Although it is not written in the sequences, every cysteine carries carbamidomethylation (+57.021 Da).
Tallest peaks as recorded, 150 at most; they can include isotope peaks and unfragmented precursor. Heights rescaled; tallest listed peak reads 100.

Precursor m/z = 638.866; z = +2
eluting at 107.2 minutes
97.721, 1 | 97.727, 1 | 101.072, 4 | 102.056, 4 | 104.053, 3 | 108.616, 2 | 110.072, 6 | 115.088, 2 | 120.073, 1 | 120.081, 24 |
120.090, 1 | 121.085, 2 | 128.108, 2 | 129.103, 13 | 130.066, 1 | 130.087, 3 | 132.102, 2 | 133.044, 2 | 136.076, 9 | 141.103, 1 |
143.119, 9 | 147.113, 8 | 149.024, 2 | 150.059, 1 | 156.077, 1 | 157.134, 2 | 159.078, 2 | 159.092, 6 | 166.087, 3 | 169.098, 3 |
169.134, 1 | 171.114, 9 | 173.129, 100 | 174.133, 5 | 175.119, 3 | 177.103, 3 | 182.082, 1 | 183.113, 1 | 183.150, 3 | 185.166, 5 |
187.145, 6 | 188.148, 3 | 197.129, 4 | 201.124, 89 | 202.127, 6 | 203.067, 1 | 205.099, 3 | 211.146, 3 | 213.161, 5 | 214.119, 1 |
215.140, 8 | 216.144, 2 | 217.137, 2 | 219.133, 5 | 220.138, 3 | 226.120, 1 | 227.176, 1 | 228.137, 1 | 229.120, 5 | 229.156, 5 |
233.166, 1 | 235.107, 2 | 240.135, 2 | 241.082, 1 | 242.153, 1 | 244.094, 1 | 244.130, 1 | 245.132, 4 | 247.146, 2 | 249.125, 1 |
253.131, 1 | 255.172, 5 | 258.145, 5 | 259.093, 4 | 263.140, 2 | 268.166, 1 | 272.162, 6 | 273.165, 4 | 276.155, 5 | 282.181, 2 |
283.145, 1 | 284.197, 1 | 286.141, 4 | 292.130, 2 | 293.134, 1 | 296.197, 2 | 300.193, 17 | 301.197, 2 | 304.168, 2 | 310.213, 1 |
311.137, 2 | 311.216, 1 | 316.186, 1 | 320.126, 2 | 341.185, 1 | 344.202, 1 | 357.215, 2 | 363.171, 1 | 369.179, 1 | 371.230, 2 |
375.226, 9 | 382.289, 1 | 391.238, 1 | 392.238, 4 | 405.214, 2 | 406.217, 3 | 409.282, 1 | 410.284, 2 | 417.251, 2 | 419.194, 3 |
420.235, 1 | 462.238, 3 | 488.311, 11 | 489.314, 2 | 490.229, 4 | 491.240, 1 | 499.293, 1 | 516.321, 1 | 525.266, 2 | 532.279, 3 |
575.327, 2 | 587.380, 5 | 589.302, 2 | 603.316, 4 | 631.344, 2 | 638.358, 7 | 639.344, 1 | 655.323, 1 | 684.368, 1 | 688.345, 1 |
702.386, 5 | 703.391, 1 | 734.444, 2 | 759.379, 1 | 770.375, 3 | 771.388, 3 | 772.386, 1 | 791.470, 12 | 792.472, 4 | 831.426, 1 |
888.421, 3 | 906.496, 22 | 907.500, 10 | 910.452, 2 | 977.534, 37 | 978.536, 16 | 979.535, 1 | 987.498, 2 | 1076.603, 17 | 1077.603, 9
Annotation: y1+ = 147.11, y2+ = 276.16, y3+ = 375.23, y4+ = 488.31, y5+ = 587.38, y6+ = 734.44, y7+ = 791.47, y8+ = 906.50, y9+ = 977.53, y10+ = 1076.60, b2+ = 201.12, b3+ = 300.19, b4+ = 371.23, y1-H2O+ = 129.10, y1-NH3+ = 130.09, y2-H2O+ = 258.15, y3-H2O+ = 357.22, b2-H2O+ = 183.11, b3-H2O+ = 282.18, b6-H2O+ = 525.27, a2+ = 173.13, int(VA-CO) = 143.12, int(VA) = 171.11, int(GF-CO) = 177.10, int(LV-CO) = 185.17, int(GF) = 205.10, int(LV) = 213.16, int(VE) = 229.12, int(ADG) = 244.09, int(FV) = 247.15, int(LVA) = 284.20, int(VAD) = 286.14, int(GFV) = 304.17, int(DGF) = 320.13, int(GFVL) = 417.25, int(DGFV) = 419.19, imm. E = 102.06, imm. F = 120.08, imm. F isotope = 121.09, a2+ isotope = 174.13, b2+ isotope = 202.13, b3+ isotope = 301.20, y4+ isotope = 489.31, y7+ isotope = 792.47, y8+ isotope = 907.50, y9+ isotope = 978.54, y9+ 2nd isotope = 979.54, y10+ isotope = 1077.60
ID: SLVADGFVLVEK
Certainty: 99%
Other possibilities: nothing close
Mods: none | Molecular formula: C59H97N13O18 | Calculated monoisotopic mass: 1275.7075 Da | Explained intensity: 69% | Cleavages seen: 10 of 11 | Observed mass: 1275.717 Da | Order taken from the database: S1-L2

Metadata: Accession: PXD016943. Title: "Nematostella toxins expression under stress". Taxon: Nematostella vectensis. Enzyme used for proteolysis: trypsin. Spectra were acquired by HCD fragmentation; the instrument was Q Exactive.